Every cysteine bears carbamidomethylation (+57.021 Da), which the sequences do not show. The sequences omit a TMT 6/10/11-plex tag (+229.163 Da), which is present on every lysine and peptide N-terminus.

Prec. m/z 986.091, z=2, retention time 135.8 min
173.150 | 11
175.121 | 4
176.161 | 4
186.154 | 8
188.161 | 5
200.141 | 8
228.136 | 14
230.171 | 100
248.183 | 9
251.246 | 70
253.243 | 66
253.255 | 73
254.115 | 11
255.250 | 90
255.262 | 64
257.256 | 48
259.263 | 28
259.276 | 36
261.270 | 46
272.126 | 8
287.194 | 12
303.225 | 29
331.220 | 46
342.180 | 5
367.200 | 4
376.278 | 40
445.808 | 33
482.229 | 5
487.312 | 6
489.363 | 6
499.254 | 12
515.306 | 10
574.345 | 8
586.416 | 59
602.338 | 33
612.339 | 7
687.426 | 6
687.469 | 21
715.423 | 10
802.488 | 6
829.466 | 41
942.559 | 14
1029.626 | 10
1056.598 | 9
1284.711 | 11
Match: TPSSININLDTPIK, 0.99
Modifications: only the fixed ones
Chemical formula: C82[13C]8H153N19[15N]2O27
Monoisotopic mass: 1970.1454 Da
Intensity explained: 44%
Backbone bonds with an ion: 12 of 13
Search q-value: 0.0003
Order taken from the database: P2-S3
Marked peaks: 230.171 -> whole tag; 254.115 -> PSS-18 internal; 272.126 -> PSS internal; 303.225 -> a1; 331.220 -> b1; 342.180 -> NIN internal; 376.278 -> y1; 487.312 -> a3; 489.363 -> y2; 499.254 -> PSSIN internal; 515.306 -> b3; 574.345 -> a4; 586.416 -> y3; 602.338 -> b4; 612.339 -> PSSINI internal; 687.426 -> a5; 687.469 -> y4; 715.423 -> b5; 802.488 -> y5; 829.466 -> b6; 942.559 -> b7; 1029.626 -> y7; 1056.598 -> b8; 1284.711 -> b10

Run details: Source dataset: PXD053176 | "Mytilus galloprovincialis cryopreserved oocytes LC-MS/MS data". The sample was obtained from Mytilus galloprovincialis. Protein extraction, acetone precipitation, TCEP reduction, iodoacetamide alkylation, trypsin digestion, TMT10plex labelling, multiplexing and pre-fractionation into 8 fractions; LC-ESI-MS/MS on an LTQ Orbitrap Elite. The sample: material: oocytes; multiplexed conditions: seawater control, DMSO 1.5 M, ethylene glycol 1.5 M, each cryoprotectant with flash freezing or monitored slow freezing; fraction: 8. Protease used: trypsin. Acquired on LTQ Orbitrap Elite.